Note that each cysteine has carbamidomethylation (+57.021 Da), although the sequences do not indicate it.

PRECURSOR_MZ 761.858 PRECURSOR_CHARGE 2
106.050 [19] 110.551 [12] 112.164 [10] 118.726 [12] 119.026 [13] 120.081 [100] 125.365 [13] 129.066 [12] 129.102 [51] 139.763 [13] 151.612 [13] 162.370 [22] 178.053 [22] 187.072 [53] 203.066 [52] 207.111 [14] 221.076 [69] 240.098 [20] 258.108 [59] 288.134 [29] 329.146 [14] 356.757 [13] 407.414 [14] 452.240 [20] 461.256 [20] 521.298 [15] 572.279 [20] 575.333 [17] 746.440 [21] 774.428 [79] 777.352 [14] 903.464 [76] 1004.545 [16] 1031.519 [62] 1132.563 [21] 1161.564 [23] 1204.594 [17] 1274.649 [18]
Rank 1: ASFLRAQEQEAADS, highly likely, 90%
Mods: none
Elemental formula: C63H99N19O25
Share of listed intensity explained: 63%
Backbone bonds with an ion: 6 of 13
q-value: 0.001
Measured neutral mass: 1521.701 Da
Order not shown by the fragments: A1-R5, A6-Q7, E10-A12
Fragment ions: immonium F (120.081); b_7 (774.428); b_8 (903.464); y_2 (221.076); b_9 (1031.519); QE internal (258.108); AD internal (187.072); y_2-H2O (203.066); b_3-H2O (288.134); b_8²⁺ (452.240); QE-H2O internal (240.098); b_10-NH3²⁺ (572.279); y_1 (106.050); b_5 (575.333); AQE internal (329.146)

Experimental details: The biological source of the sample is Salmo salar. The sample: material: skin mucus; time: 7 weeks of feeding. The proteins had been digested by trypsin. Fragmentation by HCD; spectra measured on Q Exactive.